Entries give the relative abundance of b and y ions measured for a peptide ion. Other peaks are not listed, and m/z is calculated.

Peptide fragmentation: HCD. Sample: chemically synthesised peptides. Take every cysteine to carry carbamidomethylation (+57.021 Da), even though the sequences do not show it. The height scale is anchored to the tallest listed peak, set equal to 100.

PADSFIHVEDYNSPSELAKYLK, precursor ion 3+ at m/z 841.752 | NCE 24
mass_to_charge:147.113 relInt:31 annotation:y1;
mass_to_charge:169.097 relInt:33 annotation:b2;
mass_to_charge:260.197 relInt:12 annotation:y2;
mass_to_charge:284.124 relInt:27 annotation:b3;
mass_to_charge:371.156 relInt:11 annotation:b4;
mass_to_charge:384.687 relInt:14 annotation:b7^2;
mass_to_charge:423.260 relInt:18 annotation:y3;
mass_to_charge:434.222 relInt:13 annotation:b8^2;
mass_to_charge:498.743 relInt:12 annotation:b9^2;
mass_to_charge:518.225 relInt:31 annotation:b5;
mass_to_charge:524.805 relInt:94 annotation:y9^2;
mass_to_charge:551.355 relInt:9 annotation:y4;
mass_to_charge:556.256 relInt:32 annotation:b10^2;
mass_to_charge:568.322 relInt:40 annotation:y10^2;
mass_to_charge:622.392 relInt:14 annotation:y5;
mass_to_charge:625.343 relInt:14 annotation:y11^2;
mass_to_charge:631.309 relInt:22 annotation:b6;
mass_to_charge:637.788 relInt:14 annotation:b11^2;
mass_to_charge:694.810 relInt:43 annotation:b12^2;
mass_to_charge:706.875 relInt:42 annotation:y12^2;
mass_to_charge:738.326 relInt:54 annotation:b13^2;
mass_to_charge:768.367 relInt:24 annotation:b7;
mass_to_charge:828.909 relInt:23 annotation:y14^2;
mass_to_charge:867.436 relInt:26 annotation:b8;
mass_to_charge:946.973 relInt:54 annotation:y16^2;
mass_to_charge:1003.515 relInt:34 annotation:y17^2;
mass_to_charge:1048.604 relInt:100 annotation:y9;
mass_to_charge:1077.049 relInt:16 annotation:y18^2;
mass_to_charge:1111.505 relInt:29 annotation:b10;
mass_to_charge:1120.565 relInt:15 annotation:y19^2;
mass_to_charge:1132.529 relInt:12 annotation:b20^2;
mass_to_charge:1135.636 relInt:21 annotation:y10;
mass_to_charge:1178.079 relInt:47 annotation:y20^2;
mass_to_charge:1213.597 relInt:25 annotation:y21^2;
mass_to_charge:1475.644 relInt:22 annotation:b13

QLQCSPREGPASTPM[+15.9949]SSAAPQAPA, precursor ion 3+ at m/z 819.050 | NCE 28
mass_to_charge:187.108 relInt:100 annotation:y2;
mass_to_charge:242.150 relInt:3 annotation:b2;
mass_to_charge:258.145 relInt:14 annotation:y3;
mass_to_charge:370.208 relInt:4 annotation:b3;
mass_to_charge:483.256 relInt:14 annotation:y5;
mass_to_charge:500.237 relInt:1 annotation:b8^2;
mass_to_charge:554.293 relInt:1 annotation:y6;
mass_to_charge:577.275 relInt:1 annotation:b10^2;
mass_to_charge:656.309 relInt:1 annotation:b12^2;
mass_to_charge:706.833 relInt:4 annotation:b13^2;
mass_to_charge:714.324 relInt:2 annotation:b6;
mass_to_charge:755.359 relInt:3 annotation:b14^2;
mass_to_charge:870.425 relInt:2 annotation:b7;
mass_to_charge:872.393 relInt:2 annotation:b16^2;
mass_to_charge:919.939 relInt:2 annotation:y19^2;
mass_to_charge:946.430 relInt:2 annotation:y10;
mass_to_charge:951.428 relInt:2 annotation:b18^2;
mass_to_charge:986.946 relInt:5 annotation:b19^2;
mass_to_charge:999.468 relInt:2 annotation:b8;
mass_to_charge:1043.470 relInt:2 annotation:y21^2;
mass_to_charge:1043.483 relInt:2 annotation:y11;
mass_to_charge:1056.489 relInt:2 annotation:b9;
mass_to_charge:1099.502 relInt:1 annotation:b21^2;
mass_to_charge:1153.542 relInt:1 annotation:b10;
mass_to_charge:1224.579 relInt:2 annotation:b11;
mass_to_charge:1311.611 relInt:2 annotation:b12;
mass_to_charge:1412.659 relInt:7 annotation:b13

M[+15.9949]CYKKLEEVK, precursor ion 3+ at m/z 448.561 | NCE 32
mass_to_charge:147.113 relInt:89 annotation:y1;
mass_to_charge:246.181 relInt:100 annotation:y2;
mass_to_charge:308.073 relInt:23 annotation:b2;
mass_to_charge:309.179 relInt:8 annotation:y5^2;
mass_to_charge:364.167 relInt:4 annotation:b5^2;
mass_to_charge:373.226 relInt:12 annotation:y6^2;
mass_to_charge:375.224 relInt:18 annotation:y3;
mass_to_charge:420.709 relInt:5 annotation:b6^2;
mass_to_charge:437.274 relInt:22 annotation:y7^2;
mass_to_charge:471.137 relInt:13 annotation:b3;
mass_to_charge:485.230 relInt:6 annotation:b7^2;
mass_to_charge:504.266 relInt:58 annotation:y4;
mass_to_charge:518.805 relInt:42 annotation:y8^2;
mass_to_charge:549.752 relInt:13 annotation:b8^2;
mass_to_charge:598.821 relInt:42 annotation:y9^2;
mass_to_charge:617.350 relInt:52 annotation:y5;
mass_to_charge:727.327 relInt:4 annotation:b5;
mass_to_charge:745.445 relInt:30 annotation:y6;
mass_to_charge:840.411 relInt:1 annotation:b6;
mass_to_charge:873.540 relInt:6 annotation:y7;
mass_to_charge:1098.496 relInt:1 annotation:b8

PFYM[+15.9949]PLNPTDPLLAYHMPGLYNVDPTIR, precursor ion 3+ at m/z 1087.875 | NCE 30
mass_to_charge:175.119 relInt:8 annotation:y1;
mass_to_charge:245.128 relInt:24 annotation:b2;
mass_to_charge:408.192 relInt:33 annotation:b3;
mass_to_charge:486.303 relInt:100 annotation:y4;
mass_to_charge:555.227 relInt:48 annotation:b4;
mass_to_charge:601.330 relInt:4 annotation:y5;
mass_to_charge:622.835 relInt:5 annotation:y11^2;
mass_to_charge:652.280 relInt:4 annotation:b5;
mass_to_charge:688.356 relInt:3 annotation:y12^2;
mass_to_charge:700.399 relInt:1 annotation:y6;
mass_to_charge:756.885 relInt:3 annotation:y13^2;
mass_to_charge:765.364 relInt:11 annotation:b6;
mass_to_charge:814.442 relInt:4 annotation:y7;
mass_to_charge:838.417 relInt:3 annotation:y14^2;
mass_to_charge:873.935 relInt:2 annotation:y15^2;
mass_to_charge:879.407 relInt:17 annotation:b7;
mass_to_charge:930.477 relInt:4 annotation:y16^2;
mass_to_charge:943.961 relInt:7 annotation:b16^2;
mass_to_charge:977.505 relInt:9 annotation:y8;
mass_to_charge:1009.481 relInt:6 annotation:b17^2;
mass_to_charge:1035.546 relInt:24 annotation:y18^2;
mass_to_charge:1077.507 relInt:2 annotation:b9;
mass_to_charge:1143.583 relInt:2 annotation:y20^2;
mass_to_charge:1147.611 relInt:7 annotation:y10;
mass_to_charge:1192.109 relInt:26 annotation:y21^2;
mass_to_charge:1244.663 relInt:67 annotation:y11;
mass_to_charge:1249.131 relInt:9 annotation:y22^2;
mass_to_charge:1305.673 relInt:3 annotation:y23^2;
mass_to_charge:1354.199 relInt:21 annotation:y24^2;
mass_to_charge:1375.704 relInt:15 annotation:y12;
mass_to_charge:1388.661 relInt:2 annotation:b24^2;
mass_to_charge:1402.671 relInt:2 annotation:b12;
mass_to_charge:1427.717 relInt:2 annotation:y25^2;
mass_to_charge:1512.763 relInt:9 annotation:y13;
mass_to_charge:1586.792 relInt:2 annotation:b14;
mass_to_charge:1675.826 relInt:4 annotation:y14;
mass_to_charge:1746.863 relInt:4 annotation:y15

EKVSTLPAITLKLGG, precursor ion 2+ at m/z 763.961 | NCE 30
mass_to_charge:133.061 relInt:1 annotation:y2;
mass_to_charge:246.145 relInt:8 annotation:y3;
mass_to_charge:258.145 relInt:25 annotation:b2;
mass_to_charge:357.213 relInt:59 annotation:b3;
mass_to_charge:374.240 relInt:32 annotation:y4;
mass_to_charge:435.276 relInt:1 annotation:y9^2;
mass_to_charge:444.245 relInt:10 annotation:b4;
mass_to_charge:487.324 relInt:11 annotation:y5;
mass_to_charge:520.803 relInt:2 annotation:b10^2;
mass_to_charge:545.293 relInt:7 annotation:b5;
mass_to_charge:577.345 relInt:1 annotation:b11^2;
mass_to_charge:588.372 relInt:24 annotation:y6;
mass_to_charge:641.392 relInt:9 annotation:b12^2;
mass_to_charge:658.377 relInt:35 annotation:b6;
mass_to_charge:697.935 relInt:17 annotation:b13^2;
mass_to_charge:699.440 relInt:6 annotation:y14^2;
mass_to_charge:701.456 relInt:7 annotation:y7;
mass_to_charge:726.445 relInt:4 annotation:b14^2;
mass_to_charge:772.493 relInt:4 annotation:y8;
mass_to_charge:826.467 relInt:5 annotation:b8;
mass_to_charge:869.545 relInt:100 annotation:y9;
mass_to_charge:939.551 relInt:10 annotation:b9;
mass_to_charge:982.630 relInt:15 annotation:y10;
mass_to_charge:1040.599 relInt:6 annotation:b10;
mass_to_charge:1083.677 relInt:9 annotation:y11;
mass_to_charge:1153.683 relInt:14 annotation:b11;
mass_to_charge:1170.709 relInt:35 annotation:y12;
mass_to_charge:1269.778 relInt:18 annotation:y13;
mass_to_charge:1281.778 relInt:4 annotation:b12

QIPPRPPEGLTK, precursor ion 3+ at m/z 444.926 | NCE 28
mass_to_charge:147.113 relInt:5 annotation:y1;
mass_to_charge:242.150 relInt:5 annotation:b2;
mass_to_charge:248.160 relInt:4 annotation:y2;
mass_to_charge:371.211 relInt:1 annotation:y7^2;
mass_to_charge:418.266 relInt:2 annotation:y4;
mass_to_charge:436.255 relInt:1 annotation:b4;
mass_to_charge:449.261 relInt:1 annotation:y8^2;
mass_to_charge:497.788 relInt:19 annotation:y9^2;
mass_to_charge:546.314 relInt:100 annotation:y10^2;
mass_to_charge:547.309 relInt:13 annotation:y5;
mass_to_charge:593.833 relInt:1 annotation:b11^2;
mass_to_charge:602.856 relInt:1 annotation:y11^2;
mass_to_charge:741.414 relInt:2 annotation:y7;
mass_to_charge:994.568 relInt:2 annotation:y9

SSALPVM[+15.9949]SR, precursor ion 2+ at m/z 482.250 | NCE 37
mass_to_charge:175.071 relInt:13 annotation:b2;
mass_to_charge:175.119 relInt:9 annotation:y1;
mass_to_charge:246.108 relInt:35 annotation:b3;
mass_to_charge:262.151 relInt:6 annotation:y2;
mass_to_charge:303.157 relInt:36 annotation:y5^2;
mass_to_charge:359.193 relInt:2 annotation:b4;
mass_to_charge:359.699 relInt:1 annotation:y6^2;
mass_to_charge:409.186 relInt:9 annotation:y3;
mass_to_charge:508.255 relInt:13 annotation:y4;
mass_to_charge:605.308 relInt:100 annotation:y5;
mass_to_charge:718.392 relInt:7 annotation:y6;
mass_to_charge:789.429 relInt:5 annotation:y7

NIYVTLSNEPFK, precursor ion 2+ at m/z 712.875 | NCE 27
mass_to_charge:147.113 relInt:28 annotation:y1;
mass_to_charge:228.134 relInt:72 annotation:b2;
mass_to_charge:294.181 relInt:6 annotation:y2;
mass_to_charge:391.198 relInt:45 annotation:b3;
mass_to_charge:490.266 relInt:12 annotation:b4;
mass_to_charge:721.352 relInt:31 annotation:y6;
mass_to_charge:834.436 relInt:28 annotation:y7;
mass_to_charge:905.473 relInt:10 annotation:b8;
mass_to_charge:935.483 relInt:100 annotation:y8;
mass_to_charge:1034.552 relInt:67 annotation:y9;
mass_to_charge:1197.615 relInt:97 annotation:y10

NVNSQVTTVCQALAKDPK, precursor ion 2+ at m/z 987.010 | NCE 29
mass_to_charge:147.113 relInt:14 annotation:y1;
mass_to_charge:214.119 relInt:15 annotation:b2;
mass_to_charge:244.166 relInt:100 annotation:y2;
mass_to_charge:328.162 relInt:11 annotation:b3;
mass_to_charge:359.193 relInt:12 annotation:y3;
mass_to_charge:543.252 relInt:14 annotation:b5;
mass_to_charge:558.325 relInt:11 annotation:y5;
mass_to_charge:880.454 relInt:34 annotation:y16^2;
mass_to_charge:1030.535 relInt:16 annotation:y9;
mass_to_charge:1331.699 relInt:30 annotation:y12;
mass_to_charge:1430.767 relInt:15 annotation:y13

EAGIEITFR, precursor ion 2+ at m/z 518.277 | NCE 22
mass_to_charge:175.119 relInt:3 annotation:y1;
mass_to_charge:201.087 relInt:10 annotation:b2;
mass_to_charge:258.108 relInt:8 annotation:b3;
mass_to_charge:322.187 relInt:9 annotation:y2;
mass_to_charge:333.184 relInt:2 annotation:y5^2;
mass_to_charge:371.193 relInt:8 annotation:b4;
mass_to_charge:389.727 relInt:3 annotation:y6^2;
mass_to_charge:418.237 relInt:4 annotation:y7^2;
mass_to_charge:423.235 relInt:44 annotation:y3;
mass_to_charge:453.756 relInt:2 annotation:y8^2;
mass_to_charge:536.319 relInt:44 annotation:y4;
mass_to_charge:613.319 relInt:1 annotation:b6;
mass_to_charge:665.362 relInt:100 annotation:y5;
mass_to_charge:714.367 relInt:1 annotation:b7;
mass_to_charge:778.446 relInt:4 annotation:y6;
mass_to_charge:835.467 relInt:28 annotation:y7;
mass_to_charge:906.504 relInt:1 annotation:y8

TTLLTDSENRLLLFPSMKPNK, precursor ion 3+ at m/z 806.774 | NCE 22
mass_to_charge:147.113 relInt:4 annotation:y1;
mass_to_charge:203.103 relInt:12 annotation:b2;
mass_to_charge:316.187 relInt:13 annotation:b3;
mass_to_charge:358.208 relInt:4 annotation:y3;
mass_to_charge:401.218 relInt:21 annotation:y7^2;
mass_to_charge:429.271 relInt:6 annotation:b4;
mass_to_charge:474.752 relInt:11 annotation:y8^2;
mass_to_charge:566.286 relInt:9 annotation:b10^2;
mass_to_charge:617.344 relInt:3 annotation:y5;
mass_to_charge:622.828 relInt:19 annotation:b11^2;
mass_to_charge:679.370 relInt:21 annotation:b12^2;
mass_to_charge:704.376 relInt:15 annotation:y6;
mass_to_charge:735.912 relInt:18 annotation:b13^2;
mass_to_charge:801.429 relInt:100 annotation:y7;
mass_to_charge:809.446 relInt:11 annotation:b14^2;
mass_to_charge:887.488 relInt:15 annotation:y15^2;
mass_to_charge:945.001 relInt:17 annotation:y16^2;
mass_to_charge:948.497 relInt:18 annotation:y8;
mass_to_charge:995.525 relInt:39 annotation:y17^2;
mass_to_charge:1052.067 relInt:21 annotation:y18^2;
mass_to_charge:1061.581 relInt:13 annotation:y9;
mass_to_charge:1108.609 relInt:15 annotation:y19^2;
mass_to_charge:1357.732 relInt:6 annotation:b12;
mass_to_charge:1470.816 relInt:8 annotation:b13

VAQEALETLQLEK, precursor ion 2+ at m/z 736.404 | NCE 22
mass_to_charge:147.113 relInt:23 annotation:y1;
mass_to_charge:171.113 relInt:16 annotation:b2;
mass_to_charge:276.155 relInt:21 annotation:y2;
mass_to_charge:299.171 relInt:42 annotation:b3;
mass_to_charge:389.239 relInt:33 annotation:y3;
mass_to_charge:428.214 relInt:35 annotation:b4;
mass_to_charge:487.282 relInt:1 annotation:y8^2;
mass_to_charge:499.251 relInt:49 annotation:b5;
mass_to_charge:517.298 relInt:42 annotation:y4;
mass_to_charge:522.800 relInt:1 annotation:y9^2;
mass_to_charge:587.322 relInt:1 annotation:y10^2;
mass_to_charge:612.335 relInt:39 annotation:b6;
mass_to_charge:630.382 relInt:22 annotation:y5;
mass_to_charge:651.351 relInt:100 annotation:y11^2;
mass_to_charge:686.870 relInt:20 annotation:y12^2;
mass_to_charge:731.430 relInt:53 annotation:y6;
mass_to_charge:741.378 relInt:21 annotation:b7;
mass_to_charge:842.425 relInt:12 annotation:b8;
mass_to_charge:860.472 relInt:83 annotation:y7;
mass_to_charge:955.509 relInt:11 annotation:b9;
mass_to_charge:973.556 relInt:78 annotation:y8;
mass_to_charge:1044.594 relInt:57 annotation:y9;
mass_to_charge:1083.568 relInt:9 annotation:b10;
mass_to_charge:1173.636 relInt:49 annotation:y10;
mass_to_charge:1196.652 relInt:8 annotation:b11;
mass_to_charge:1301.695 relInt:9 annotation:y11;
mass_to_charge:1325.695 relInt:9 annotation:b12;
mass_to_charge:1372.732 relInt:3 annotation:y12

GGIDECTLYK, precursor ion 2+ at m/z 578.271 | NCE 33
mass_to_charge:115.050 relInt:5 annotation:b2;
mass_to_charge:147.113 relInt:55 annotation:y1;
mass_to_charge:228.134 relInt:20 annotation:b3;
mass_to_charge:310.176 relInt:39 annotation:y2;
mass_to_charge:343.161 relInt:10 annotation:b4;
mass_to_charge:423.260 relInt:12 annotation:y3;
mass_to_charge:524.308 relInt:13 annotation:y4;
mass_to_charge:684.339 relInt:32 annotation:y5;
mass_to_charge:813.381 relInt:30 annotation:y6;
mass_to_charge:928.408 relInt:100 annotation:y7